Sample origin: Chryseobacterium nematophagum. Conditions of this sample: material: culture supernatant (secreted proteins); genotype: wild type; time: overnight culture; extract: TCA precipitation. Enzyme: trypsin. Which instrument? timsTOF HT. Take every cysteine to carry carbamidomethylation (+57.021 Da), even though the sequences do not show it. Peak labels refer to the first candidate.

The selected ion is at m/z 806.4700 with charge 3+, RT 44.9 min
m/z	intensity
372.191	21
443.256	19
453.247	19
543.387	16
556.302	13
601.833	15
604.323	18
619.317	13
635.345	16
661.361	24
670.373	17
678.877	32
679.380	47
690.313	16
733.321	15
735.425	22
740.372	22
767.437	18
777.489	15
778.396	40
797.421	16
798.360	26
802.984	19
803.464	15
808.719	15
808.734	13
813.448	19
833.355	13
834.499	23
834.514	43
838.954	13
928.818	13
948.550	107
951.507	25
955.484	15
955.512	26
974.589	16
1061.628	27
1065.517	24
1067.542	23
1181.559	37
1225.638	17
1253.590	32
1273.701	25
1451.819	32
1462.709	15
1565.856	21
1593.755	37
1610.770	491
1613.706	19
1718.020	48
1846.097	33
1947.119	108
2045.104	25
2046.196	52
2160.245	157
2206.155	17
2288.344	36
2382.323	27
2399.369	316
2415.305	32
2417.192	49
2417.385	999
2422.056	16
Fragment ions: y5 = 543.387, y7 = 777.489, y8 = 834.514, y9 = 948.550, y10 = 1061.628, y15(2+) = 802.984, y16 = 1718.020, y17 = 1846.097, y18 = 1947.119, y19 = 2046.196, y20 = 2160.245, y21 = 2288.344, b3 = 372.191, b7 = 813.448, b12(2+) = 678.877, b13(2+) = 735.425, b19 = 2045.104, b4-H2O = 453.247, b11-H2O = 1225.638, b12-NH3(2+) = 670.373, b13-H2O = 1451.819, b14-H2O = 1565.856, p = 2417.385, b12(2+) isotope = 679.380
Top candidate: EKNVTQINTSKLINGAYIGILK
Assignment confidence: 99%
Elemental formula: C108H185N29O33
Backbone bonds with an ion: 13 of 21
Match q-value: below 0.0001
Source protein: T9SS C-terminal target domain-containing protein (D1632_10965, A0A3M7LF37)
Location: 358-379
Residues whose order the peaks leave open: N8-L12, A16-Y17, I18-G19, I20-K22